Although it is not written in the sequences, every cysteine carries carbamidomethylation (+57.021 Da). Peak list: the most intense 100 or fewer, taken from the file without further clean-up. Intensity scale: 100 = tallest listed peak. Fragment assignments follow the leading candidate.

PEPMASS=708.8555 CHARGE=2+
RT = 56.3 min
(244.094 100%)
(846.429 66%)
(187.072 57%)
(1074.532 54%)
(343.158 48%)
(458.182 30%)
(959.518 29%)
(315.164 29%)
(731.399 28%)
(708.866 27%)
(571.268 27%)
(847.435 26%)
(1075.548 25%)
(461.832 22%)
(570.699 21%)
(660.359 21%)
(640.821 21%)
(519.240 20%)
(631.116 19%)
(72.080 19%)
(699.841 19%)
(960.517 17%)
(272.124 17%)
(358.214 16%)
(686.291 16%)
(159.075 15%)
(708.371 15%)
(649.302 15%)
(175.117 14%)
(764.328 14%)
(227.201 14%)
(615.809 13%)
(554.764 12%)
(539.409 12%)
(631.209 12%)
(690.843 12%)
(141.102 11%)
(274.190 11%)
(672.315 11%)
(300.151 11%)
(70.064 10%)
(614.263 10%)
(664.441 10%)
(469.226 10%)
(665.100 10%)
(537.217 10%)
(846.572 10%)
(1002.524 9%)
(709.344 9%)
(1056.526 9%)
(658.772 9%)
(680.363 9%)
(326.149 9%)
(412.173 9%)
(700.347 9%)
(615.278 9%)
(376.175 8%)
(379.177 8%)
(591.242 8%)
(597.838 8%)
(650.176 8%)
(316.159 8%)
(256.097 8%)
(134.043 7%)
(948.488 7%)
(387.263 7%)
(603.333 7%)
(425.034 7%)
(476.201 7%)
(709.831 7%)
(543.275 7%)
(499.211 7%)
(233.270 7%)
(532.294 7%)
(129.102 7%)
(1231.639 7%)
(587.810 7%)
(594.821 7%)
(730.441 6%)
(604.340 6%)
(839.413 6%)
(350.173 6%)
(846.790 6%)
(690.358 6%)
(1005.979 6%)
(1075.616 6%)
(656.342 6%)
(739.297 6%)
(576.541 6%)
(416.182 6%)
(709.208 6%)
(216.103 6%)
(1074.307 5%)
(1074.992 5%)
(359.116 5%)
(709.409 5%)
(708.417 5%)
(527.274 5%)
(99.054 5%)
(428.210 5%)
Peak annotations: 72.080 -> imm V, 159.075 -> a2, 175.117 -> y1, 187.072 -> b2, 244.094 -> b3, 272.124 -> internal GVD, 274.190 -> y2, 300.151 -> internal IDA, 315.164 -> a4, 343.158 -> b4, 387.263 -> y3, 458.182 -> b5, 543.275 -> a6, 571.268 -> b6, 603.333 -> y5, 615.809 -> y12++, 660.359 -> y6, 686.291 -> b7, 699.841 -> parent-H2O++, 700.347 -> parent-H2O++ M+1, 731.399 -> y7, 846.429 -> y8, 847.435 -> y8 M+1, 959.518 -> y9, 960.517 -> y9 M+1, 1056.526 -> y10-H2O, 1074.532 -> y10
Proposed peptide: DAGVDIDAGSELVR
P(correct): 99%
Molecular formula: C58H97N17O24 | Error: +5.1 ppm | Share of listed intensity explained: 50% | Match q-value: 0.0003 | Protein match: phosphoribosylformylglycinamidine cyclo-ligase (L484_004901, W9R3S0) | Protein positions: 61-74 | Precursor neutral mass: 1415.696 Da | Residues whose order the peaks leave open: D1-A2, S10-E11

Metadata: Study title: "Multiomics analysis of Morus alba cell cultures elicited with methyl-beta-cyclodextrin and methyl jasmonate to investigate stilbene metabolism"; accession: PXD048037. Sample: Morus alba. Experimental condition: material: suspension culture cells; extract: total protein, phenol extraction, tryptic digest. Digestion: trypsin. Acquisition details: instrument 6550 iFunnel Q-TOF LC/MS, fragmentation CID.